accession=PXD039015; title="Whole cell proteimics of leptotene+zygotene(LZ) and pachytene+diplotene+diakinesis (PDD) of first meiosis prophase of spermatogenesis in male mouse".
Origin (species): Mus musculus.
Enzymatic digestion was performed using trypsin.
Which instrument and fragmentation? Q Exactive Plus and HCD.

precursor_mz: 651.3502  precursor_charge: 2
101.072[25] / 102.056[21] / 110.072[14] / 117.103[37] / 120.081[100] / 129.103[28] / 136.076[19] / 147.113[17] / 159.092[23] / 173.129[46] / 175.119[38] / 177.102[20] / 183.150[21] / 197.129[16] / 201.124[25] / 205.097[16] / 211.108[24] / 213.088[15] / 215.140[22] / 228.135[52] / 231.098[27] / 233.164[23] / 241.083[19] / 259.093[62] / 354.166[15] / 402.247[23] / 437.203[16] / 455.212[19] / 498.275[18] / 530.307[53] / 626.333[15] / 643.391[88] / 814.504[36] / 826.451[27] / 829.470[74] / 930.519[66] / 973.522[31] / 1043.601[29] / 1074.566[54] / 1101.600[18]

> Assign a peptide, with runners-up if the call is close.
#1 VQTFSIQFGFK (secure)

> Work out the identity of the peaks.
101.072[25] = Imm-Q / 102.056[21] = unassigned / 110.072[14] = unassigned / 117.103[37] = unassigned / 120.081[100] = Imm-F / 129.103[28] = y_1-H2O / 136.076[19] = unassigned / 147.113[17] = y_1 / 159.092[23] = unassigned / 173.129[46] = unassigned / 175.119[38] = unassigned / 177.102[20] = unassigned / 183.150[21] = unassigned / 197.129[16] = unassigned / 201.124[25] = unassigned / 205.097[16] = unassigned / 211.108[24] = b_2-NH3 / 213.088[15] = unassigned / 215.140[22] = unassigned / 228.135[52] = b_2 / 231.098[27] = unassigned / 233.164[23] = unassigned / 241.083[19] = unassigned / 259.093[62] = unassigned / 354.166[15] = unassigned / 402.247[23] = unassigned / 437.203[16] = unassigned / 455.212[19] = unassigned / 498.275[18] = y_4 / 530.307[53] = unassigned / 626.333[15] = y_5 / 643.391[88] = unassigned / 814.504[36] = unassigned / 826.451[27] = y_7 / 829.470[74] = unassigned / 930.519[66] = unassigned / 973.522[31] = y_8 / 1043.601[29] = unassigned / 1074.566[54] = y_9 / 1101.600[18] = unassigned
Probable second peptide in the scan: EELTWLQNLR, charge 2, m/z 651.35; its peaks: 175.119 is y_1; 259.093 is b_2; 402.247 is y_3; 530.307 is y_4; 643.391 is y_5; 829.470 is y_6; 930.519 is y_7; 1043.601 is y_8